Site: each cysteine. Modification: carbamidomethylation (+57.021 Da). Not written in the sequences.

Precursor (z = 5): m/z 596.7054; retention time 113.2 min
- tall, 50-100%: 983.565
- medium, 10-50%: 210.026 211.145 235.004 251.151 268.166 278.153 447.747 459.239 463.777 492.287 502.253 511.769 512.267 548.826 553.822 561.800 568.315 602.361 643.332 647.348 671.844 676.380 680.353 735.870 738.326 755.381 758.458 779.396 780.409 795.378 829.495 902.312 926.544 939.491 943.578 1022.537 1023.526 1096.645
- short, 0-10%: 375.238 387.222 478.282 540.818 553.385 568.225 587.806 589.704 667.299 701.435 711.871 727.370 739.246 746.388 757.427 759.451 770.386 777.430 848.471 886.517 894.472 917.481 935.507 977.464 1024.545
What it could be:
- Q(+0.98)RTGLSIHEVYGQSETGISSATLREMK: 95%
Molecular formula: C125H207N37O45S | Calculated monoisotopic mass: 2978.4767 Da | Precursor mass error: +4.6 ppm | Precursor neutral mass: 2978.491 Da | Residues the ladder does not order: Q1-I7, T16-G17, L23-E25, M26-K27
Annotated peaks:
y2: 278.153
y5: 676.380
y6: 777.430
y7: 848.471
y8: 935.507
y9: 1022.537
y9 2+: 511.769
y10 2+: 568.315
y12 2+: 647.348
y13 2+: 711.871
y14 2+: 755.381
b7: 757.427
b8: 894.472
b8 2+: 447.747
b9: 1023.526
b9 2+: 512.267
b10 2+: 561.800
b11 2+: 643.332
b12 2+: 671.844
b13 2+: 735.870
b14 2+: 779.396
y8-H2O: 917.481
y14-H2O 2+: 746.388
b13-NH3 2+: 727.370
b14-H2O 2+: 770.386
IH internal: 251.151

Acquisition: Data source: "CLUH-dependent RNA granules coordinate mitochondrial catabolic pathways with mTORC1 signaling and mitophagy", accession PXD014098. The sample under study is from Mus musculus. The proteins were cleaved with trypsin. Which instrument and fragmentation? Q Exactive and HCD.